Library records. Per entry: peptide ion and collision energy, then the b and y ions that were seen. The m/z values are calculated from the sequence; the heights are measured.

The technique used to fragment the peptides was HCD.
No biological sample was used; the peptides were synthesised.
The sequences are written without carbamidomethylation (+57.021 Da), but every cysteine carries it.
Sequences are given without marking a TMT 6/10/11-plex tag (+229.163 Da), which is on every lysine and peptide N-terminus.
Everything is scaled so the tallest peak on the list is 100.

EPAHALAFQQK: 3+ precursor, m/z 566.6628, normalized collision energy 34
1. 316.700 -- 1 <y3^2>
2. 332.684 -- 83 <b4^2>
3. 359.213 -- 4 <b1>
4. 368.203 -- 100 <b5^2>
5. 376.276 -- 19 <y1>
6. 390.234 -- 2 <y4^2>
7. 424.745 -- 43 <b6^2>
8. 425.753 -- 3 <y5^2>
9. 460.264 -- 45 <b7^2>
10. 504.334 -- 24 <y2>
11. 527.303 -- 22 <b3>
12. 533.798 -- 4 <b8^2>
13. 597.827 -- 4 <b9^2>
14. 632.393 -- 18 <y3>
15. 661.856 -- 1 <b10^2>
16. 664.362 -- 5 <b4>
17. 735.399 -- 4 <b5>
18. 779.461 -- 19 <y4>
19. 848.483 -- 2 <b6>
20. 850.498 -- 15 <y5>
21. 919.520 -- 2 <b7>
22. 963.582 -- 5 <y6>
23. 1034.620 -- 2 <y7>

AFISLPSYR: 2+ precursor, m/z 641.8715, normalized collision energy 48
1. 175.119 -- 83 <y1>
2. 301.207 -- 100 <b1>
3. 338.182 -- 15 <y2>
4. 425.214 -- 3 <y3>
5. 448.276 -- 99 <b2>
6. 522.267 -- 31 <y4>
7. 561.360 -- 52 <b3>
8. 635.351 -- 6 <y5>
9. 648.392 -- 64 <b4>
10. 722.383 -- 10 <y6>
11. 761.476 -- 10 <b5>
12. 835.467 -- 5 <y7>
13. 982.536 -- 5 <y8>

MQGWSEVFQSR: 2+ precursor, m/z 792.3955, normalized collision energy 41
1. 175.119 -- 100 <y1>
2. 262.151 -- 34 <y2>
3. 361.211 -- 96 <b1>
4. 390.210 -- 17 <y3>
5. 489.269 -- 53 <b2>
6. 537.278 -- 26 <y4>
7. 546.291 -- 51 <b3>
8. 636.346 -- 38 <y5>
9. 732.370 -- 37 <b4>
10. 765.389 -- 13 <y6>
11. 819.402 -- 30 <b5>
12. 852.421 -- 10 <y7>
13. 948.445 -- 67 <b6>
14. 1038.500 -- 5 <y8>
15. 1047.513 -- 15 <b7>
16. 1095.522 -- 14 <y9>
17. 1223.580 -- 8 <y10>

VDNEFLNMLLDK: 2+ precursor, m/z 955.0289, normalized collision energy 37
1. 329.239 -- 25 <b1>
2. 376.276 -- 100 <y1>
3. 444.266 -- 56 <b2>
4. 491.303 -- 26 <y2>
5. 558.308 -- 16 <b3>
6. 604.387 -- 26 <y3>
7. 687.351 -- 42 <b4>
8. 717.471 -- 19 <y4>
9. 834.419 -- 41 <b5>
10. 848.511 -- 14 <y5>
11. 947.504 -- 30 <b6>
12. 962.554 -- 18 <y6>
13. 1061.547 -- 33 <b7>
14. 1075.638 -- 10 <y7>
15. 1192.587 -- 20 <b8>
16. 1222.707 -- 9 <y8>
17. 1305.671 -- 13 <b9>
18. 1351.749 -- 3 <y9>
19. 1418.755 -- 5 <b10>
20. 1465.792 -- 7 <y10>
21. 1533.782 -- 13 <b11>
22. 1580.819 -- 5 <y11>

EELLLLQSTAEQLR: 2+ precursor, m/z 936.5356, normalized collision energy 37
1. 175.119 -- 43 <y1>
2. 288.203 -- 7 <y2>
3. 359.213 -- 46 <b1>
4. 416.262 -- 29 <y3>
5. 488.255 -- 96 <b2>
6. 545.304 -- 6 <y4>
7. 601.339 -- 88 <b3>
8. 616.341 -- 9 <y5>
9. 714.424 -- 100 <b4>
10. 717.389 -- 9 <y6>
11. 804.421 -- 22 <y7>
12. 827.508 -- 84 <b5>
13. 932.480 -- 31 <y8>
14. 940.592 -- 36 <b6>
15. 1045.564 -- 44 <y9>
16. 1068.650 -- 15 <b7>
17. 1155.682 -- 5 <b8>
18. 1158.648 -- 39 <y10>
19. 1256.730 -- 2 <b9>
20. 1271.732 -- 26 <y11>
21. 1327.767 -- 1 <b10>
22. 1384.816 -- 18 <y12>
23. 1456.810 -- 4 <b11>
24. 1513.858 -- 16 <y13>
25. 1584.868 -- 1 <b12>

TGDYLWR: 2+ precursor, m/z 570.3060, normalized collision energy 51
1. 175.119 -- 36 <y1>
2. 331.218 -- 6 <b1>
3. 361.198 -- 6 <y2>
4. 388.239 -- 7 <b2>
5. 474.282 -- 2 <y3>
6. 503.266 -- 100 <b3>
7. 637.346 -- 8 <y4>
8. 666.330 -- 7 <b4>

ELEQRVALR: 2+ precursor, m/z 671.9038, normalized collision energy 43
1. 175.119 -- 100 <y1>
2. 288.203 -- 10 <y2>
3. 359.213 -- 57 <b1>
4. 371.738 -- 12 <y6^2>
5. 443.253 -- 23 <b5^2>
6. 458.309 -- 17 <y4>
7. 472.297 -- 34 <b2>
8. 492.801 -- 16 <y8^2>
9. 528.306 -- 8 <b7^2>
10. 584.848 -- 7 <b8^2>
11. 601.339 -- 53 <b3>
12. 614.410 -- 3 <y5>
13. 729.398 -- 17 <b4>
14. 742.468 -- 8 <y6>
15. 885.499 -- 5 <b5>
16. 984.568 -- 7 <b6>
17. 1055.605 -- 5 <b7>